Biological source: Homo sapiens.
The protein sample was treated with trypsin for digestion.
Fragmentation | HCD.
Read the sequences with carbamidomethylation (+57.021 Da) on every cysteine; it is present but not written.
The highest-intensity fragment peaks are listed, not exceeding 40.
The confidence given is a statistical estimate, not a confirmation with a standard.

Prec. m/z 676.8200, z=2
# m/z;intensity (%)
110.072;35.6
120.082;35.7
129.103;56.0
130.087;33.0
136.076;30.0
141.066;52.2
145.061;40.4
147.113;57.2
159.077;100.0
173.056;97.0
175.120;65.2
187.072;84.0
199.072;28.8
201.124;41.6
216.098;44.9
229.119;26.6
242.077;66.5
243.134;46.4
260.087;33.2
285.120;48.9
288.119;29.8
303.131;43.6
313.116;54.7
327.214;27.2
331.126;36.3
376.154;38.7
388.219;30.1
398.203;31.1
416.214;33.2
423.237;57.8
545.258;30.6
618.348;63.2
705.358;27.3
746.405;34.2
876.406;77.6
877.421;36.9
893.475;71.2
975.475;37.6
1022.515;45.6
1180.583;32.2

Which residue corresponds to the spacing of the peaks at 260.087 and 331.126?
Observed 71.039, residue mass 71.037, matched to alanine (A).

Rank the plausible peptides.
[+43.0058]-ESAEFQTQLEK (very strong)

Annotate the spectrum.
173.06  b1
893.48  y7
242.08  b2-H2O
618.35  y5
147.11  y1
129.10  y1-H2O
313.12  b3-H2O
1022.52  y8
303.13  a3
145.06  a1
331.13  b3
120.08  immonium F
746.41  y6
260.09  b2
130.09  y1-NH3
1180.58  y10
288.12  SAE internal

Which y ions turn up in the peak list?
y1, y5, y6, y7, y8 and y10.

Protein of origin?
Nucleoprotein TPR (TPR, P12270), residues 996 to 1006.

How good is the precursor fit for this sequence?
We calculate m/z 676.8201, so the error is -0.1 ppm.